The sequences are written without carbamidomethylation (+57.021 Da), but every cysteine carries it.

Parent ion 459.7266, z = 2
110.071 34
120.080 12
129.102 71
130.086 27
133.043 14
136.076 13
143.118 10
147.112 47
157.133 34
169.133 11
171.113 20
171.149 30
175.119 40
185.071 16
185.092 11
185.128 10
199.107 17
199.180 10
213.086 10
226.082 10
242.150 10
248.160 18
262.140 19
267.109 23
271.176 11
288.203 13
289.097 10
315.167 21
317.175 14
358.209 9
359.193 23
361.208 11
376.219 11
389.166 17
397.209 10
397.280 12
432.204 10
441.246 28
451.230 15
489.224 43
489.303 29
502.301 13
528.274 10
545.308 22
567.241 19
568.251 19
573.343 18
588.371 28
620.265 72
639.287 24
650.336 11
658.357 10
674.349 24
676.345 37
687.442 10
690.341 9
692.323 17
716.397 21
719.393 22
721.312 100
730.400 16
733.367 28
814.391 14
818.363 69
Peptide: NQMQELR - 0.90
Formula: C36H63N13O13S | Calculated mass: 917.4389 Da | Explained intensity: 10% | Backbone bonds with an ion: 4 of 6 | Precursor neutral mass: 917.439 Da | Residues the ladder does not order: N1-Q2, Q4-E5
Marked peaks: y1 175.119, y2 288.203, y4 545.308, y5 676.345, y2-NH3 271.176, y4-NH3 528.274, b2-NH3 226.082
Apparently also in the isolation window: VPTMGPCR/2 at m/z 459.22, with y3 432.204, y4 489.224, y5 620.265, y6 721.312, y7 818.363

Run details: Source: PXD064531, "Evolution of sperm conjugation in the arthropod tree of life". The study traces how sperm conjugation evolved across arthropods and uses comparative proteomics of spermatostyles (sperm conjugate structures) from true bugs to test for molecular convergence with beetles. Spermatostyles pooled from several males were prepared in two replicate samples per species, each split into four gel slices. The sample: organism: Cuerna striata; material: spermatostyles (pooled from several males); extract: SDS-PAGE gel slice, in-gel tryptic digest; fraction: gel slice 2. Digestion enzyme: trypsin. MS used: Orbitrap Fusion Lumos.